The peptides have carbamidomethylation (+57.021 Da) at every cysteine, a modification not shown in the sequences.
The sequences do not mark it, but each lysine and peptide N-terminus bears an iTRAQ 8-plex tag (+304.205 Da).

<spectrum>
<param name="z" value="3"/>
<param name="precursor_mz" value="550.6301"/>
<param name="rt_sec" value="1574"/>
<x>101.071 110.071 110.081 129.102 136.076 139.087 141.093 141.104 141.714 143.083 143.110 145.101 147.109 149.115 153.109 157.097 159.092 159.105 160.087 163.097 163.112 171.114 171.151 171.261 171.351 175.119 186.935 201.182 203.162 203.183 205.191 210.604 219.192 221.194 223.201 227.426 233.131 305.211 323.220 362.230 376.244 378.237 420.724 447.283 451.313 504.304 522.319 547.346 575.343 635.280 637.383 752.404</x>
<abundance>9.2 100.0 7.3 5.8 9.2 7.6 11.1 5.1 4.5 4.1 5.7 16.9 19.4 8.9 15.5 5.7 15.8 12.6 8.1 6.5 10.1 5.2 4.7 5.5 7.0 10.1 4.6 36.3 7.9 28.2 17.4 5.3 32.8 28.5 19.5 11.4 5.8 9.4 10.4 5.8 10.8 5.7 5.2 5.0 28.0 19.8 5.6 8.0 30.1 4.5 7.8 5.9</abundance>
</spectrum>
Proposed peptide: AAGAHWDGEK (0.99)
Chemical formula: C59[13C]14H112N20[15N]2O21; Calculated monoisotopic mass: 1648.8783 Da; Cleavages seen: 7 of 9; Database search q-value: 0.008; Residues the ladder does not order: H5-W6, G8-E9
Ion assignments: 110.071 = Imm-H | 575.343 = b4 | 451.313 = y1 | 504.304 = b3 | 159.092 = Imm-W | 376.244 = b1 | 305.211 = cleaved tag | 547.346 = a4 | 637.383 = y3 | 752.404 = y4 | 447.283 = b2

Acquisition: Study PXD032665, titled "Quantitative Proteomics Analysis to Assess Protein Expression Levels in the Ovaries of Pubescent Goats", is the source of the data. Biological source: Capra hircus. Conditions of this sample: strain: Anhui white goat; material: ovary; itraq mix: prepubertal and pubertal ovaries. The sample was digested using trypsin. Source instrument: Q Exactive HF.